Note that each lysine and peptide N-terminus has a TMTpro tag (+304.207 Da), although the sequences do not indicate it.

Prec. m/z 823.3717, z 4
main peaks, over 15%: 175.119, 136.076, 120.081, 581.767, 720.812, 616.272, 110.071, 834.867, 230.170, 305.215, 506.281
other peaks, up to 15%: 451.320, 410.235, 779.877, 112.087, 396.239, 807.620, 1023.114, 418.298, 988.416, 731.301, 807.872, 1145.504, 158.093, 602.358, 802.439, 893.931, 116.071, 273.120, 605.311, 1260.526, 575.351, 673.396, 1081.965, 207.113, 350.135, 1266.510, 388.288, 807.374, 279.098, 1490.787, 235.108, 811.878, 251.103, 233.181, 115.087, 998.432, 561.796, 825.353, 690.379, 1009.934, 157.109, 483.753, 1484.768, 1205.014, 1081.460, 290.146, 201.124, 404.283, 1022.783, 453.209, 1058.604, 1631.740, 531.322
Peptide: RSAAEM(+15.99)YGSSFDLDYDFQRDYYDR (highly likely, 90%)
Explained intensity: 70%
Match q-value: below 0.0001
Protein: Isoform C1 of Heterogeneous nuclear ribonucleoproteins C1/C2 (HNRNPC, P07910-2)
Location: 99-122
Organism: Homo sapiens
Measured neutral mass: 3289.458 Da
Assigned peaks:
Imm-R-NH3	112.087
Imm-F	120.081
Imm-Y	136.076
y1-H2O	157.109
y1-NH3	158.093
y1	175.119
internal-SF-CO	207.113
internal-SF	235.108
internal-DY-CO	251.103
y2-NH3	273.120
internal-DY	279.098
y2	290.146
intact tag	305.215
internal-SFD	350.135
b5++	410.235
y3	453.209
b6++	483.753
b2-NH3	531.322
y8++	581.767
b3-NH3	602.358
y4	616.272
b4-NH3	673.396
y10++	720.812
y5	731.301
b5-NH3	802.439
precursor-CH4SO++++	807.374
precursor-CH4SO++++ isotope	807.620
precursor-CH4SO++++ 2nd isotope	807.872
b12++	811.878
y12++	834.867
y7-NH3	998.432
y17++	1081.460
y17++ isotope	1081.965
y8-NH3	1145.504
y9-NH3	1260.526

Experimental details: Organism of origin: Homo sapiens. LNCaP nuclear lysates treated with RNA ligands; SPROX, TPP or triple helix pulldown; iFASP digestion, TMT 16-plex labelling, offline C18 cleanup; LC-MS/MS on Orbitrap Exploris 480. Experimental condition: strain: LNCaP; material: nuclear lysate. Protein digestion was performed with trypsin. Which instrument and fragmentation? Orbitrap Exploris 480 and HCD.